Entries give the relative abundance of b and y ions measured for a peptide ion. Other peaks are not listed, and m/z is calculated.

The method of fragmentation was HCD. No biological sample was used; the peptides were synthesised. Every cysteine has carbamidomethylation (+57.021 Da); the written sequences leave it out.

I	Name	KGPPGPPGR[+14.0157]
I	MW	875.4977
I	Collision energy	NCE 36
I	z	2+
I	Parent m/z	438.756
186.124[0.020] = b2+
189.135[0.050] = y1+
220.634[0.120] = y4++
283.176[0.020] = b3+
297.672[0.530] = y6++
343.209[0.050] = y3+
346.198[0.730] = y7++
437.251[0.010] = b5+
440.262[0.150] = y4+
497.283[0.300] = y5+
594.336[1.000] = y6+
691.389[0.100] = y7+
748.410[0.450] = y8+

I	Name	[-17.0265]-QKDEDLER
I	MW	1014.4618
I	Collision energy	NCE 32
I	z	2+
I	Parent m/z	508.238
175.119[0.600] = y1+
240.134[0.830] = b2+
304.162[0.390] = y2+
355.161[0.510] = b3+
417.246[0.700] = y3+
452.722[0.080] = y7++
484.204[0.190] = b4+
532.273[0.740] = y4+
599.231[0.170] = b5+
661.315[0.500] = y5+
712.315[0.040] = b6+
776.342[1.000] = y6+
841.357[0.030] = b7+

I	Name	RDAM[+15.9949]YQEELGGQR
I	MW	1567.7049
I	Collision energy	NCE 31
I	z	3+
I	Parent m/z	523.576
175.119[0.130] = y1+
245.608[0.110] = b4++
265.656[0.050] = y5++
272.135[0.020] = b2+
303.178[0.050] = y2+
327.139[0.050] = b5++
343.172[0.110] = b3+
360.199[0.130] = y3+
391.169[0.080] = b6++
417.220[1.000] = y4+
455.690[0.090] = b7++
490.208[0.720] = b4+
520.211[0.010] = b8++
530.305[0.490] = y5+
653.271[0.300] = b5+
659.347[0.380] = y6+
781.330[0.180] = b6+
788.390[0.440] = y7+
910.372[0.140] = b7+
916.448[0.030] = y8+
1039.415[0.180] = b8+

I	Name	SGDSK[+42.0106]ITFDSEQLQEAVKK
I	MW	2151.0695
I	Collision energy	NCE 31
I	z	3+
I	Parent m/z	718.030
145.061[0.180] = b2+
147.113[0.130] = y1+
260.088[0.250] = b3+
275.208[0.220] = y2+
347.120[0.070] = b4+
374.276[0.040] = y3+
408.253[0.020] = y7++
445.313[0.140] = y4+
472.282[0.020] = y8++
517.225[0.200] = b5+
574.356[0.150] = y5+
580.320[0.170] = y10++
630.309[0.080] = b6+
637.833[0.190] = y11++
702.414[0.240] = y6+
711.367[0.360] = y12++
731.357[0.020] = b7+
761.891[1.000] = y13++
815.499[0.300] = y7+
818.433[0.690] = y14++
903.486[0.190] = y15++
943.557[0.210] = y8+
947.002[0.130] = y16++
1004.515[0.030] = y17++
1072.600[0.140] = y9+
1159.632[0.190] = y10+
1274.659[0.230] = y11+
1421.727[0.110] = y12+
1522.775[0.170] = y13+
1635.859[0.030] = y14+

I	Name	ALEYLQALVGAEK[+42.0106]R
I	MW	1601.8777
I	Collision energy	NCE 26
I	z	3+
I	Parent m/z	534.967
175.119[0.010] = y1+
185.128[0.120] = b2+
273.156[0.020] = y4++
301.666[0.060] = y5++
314.171[0.020] = b3+
345.224[0.060] = y2+
351.201[0.120] = y6++
474.267[0.100] = y3+
477.234[0.020] = b4+
545.304[0.130] = y4+
590.318[0.040] = b5+
602.326[1.000] = y5+
701.394[0.450] = y6+
709.886[0.010] = y12++
718.377[0.120] = b6+
789.414[0.330] = b7+
814.478[0.060] = y7+
885.515[0.090] = y8+
902.498[0.120] = b8+
1013.574[0.010] = y9+

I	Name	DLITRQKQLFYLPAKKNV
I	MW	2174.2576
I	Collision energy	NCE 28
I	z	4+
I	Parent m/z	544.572
118.086[0.030] = y1+
229.118[0.330] = b2+
232.129[0.030] = y2+
328.708[0.610] = y6++
342.202[0.080] = b3+
360.224[0.070] = y3+
385.250[0.050] = y7++
440.927[0.020] = y11+++
443.250[0.020] = b4+
466.782[0.040] = y8++
469.598[0.010] = b11+++
488.319[0.070] = y4+
492.285[0.080] = b8++
540.316[0.330] = y9++
548.827[0.090] = b9++
559.356[0.110] = y5+
578.346[0.050] = y14+++
596.858[0.100] = y10++
599.351[0.050] = b5+
612.028[0.490] = y15+++
622.362[0.280] = b10++
648.719[0.050] = b16+++
649.723[0.860] = y16+++
656.409[1.000] = y6+
660.887[0.060] = y11++
686.733[0.020] = b17+++
687.417[0.080] = y17+++
703.893[0.370] = b11++
724.935[0.010] = y12++
727.410[0.050] = b6+
760.435[0.100] = b12++
769.493[0.050] = y7+
855.505[0.070] = b7+
932.556[0.040] = y8+
1079.625[0.020] = y9+

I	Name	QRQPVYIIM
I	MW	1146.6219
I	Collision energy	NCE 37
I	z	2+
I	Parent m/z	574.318
150.058[0.170] = y1+
255.643[0.040] = b4++
263.142[0.200] = y2+
285.167[0.050] = b2+
305.177[0.130] = b5++
386.709[0.070] = b6++
413.226[0.120] = b3+
443.251[0.040] = b7++
609.347[0.360] = b5+
772.410[1.000] = b6+
885.494[0.510] = b7+
998.578[0.030] = b8+

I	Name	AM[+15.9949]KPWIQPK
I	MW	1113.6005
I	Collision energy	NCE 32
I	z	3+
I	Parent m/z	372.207
147.113[0.240] = y1+
219.080[0.050] = b2+
243.158[0.010] = y4++
244.166[1.000] = y2+
315.657[0.020] = b5++
336.197[0.040] = y5++
372.224[0.200] = y3+
384.724[0.250] = y6++
448.771[0.090] = y7++
485.308[0.230] = y4+
522.289[0.040] = y8++
630.307[0.040] = b5+
671.388[0.180] = y5+
743.391[0.020] = b6+
768.440[0.770] = y6+
896.535[0.020] = y7+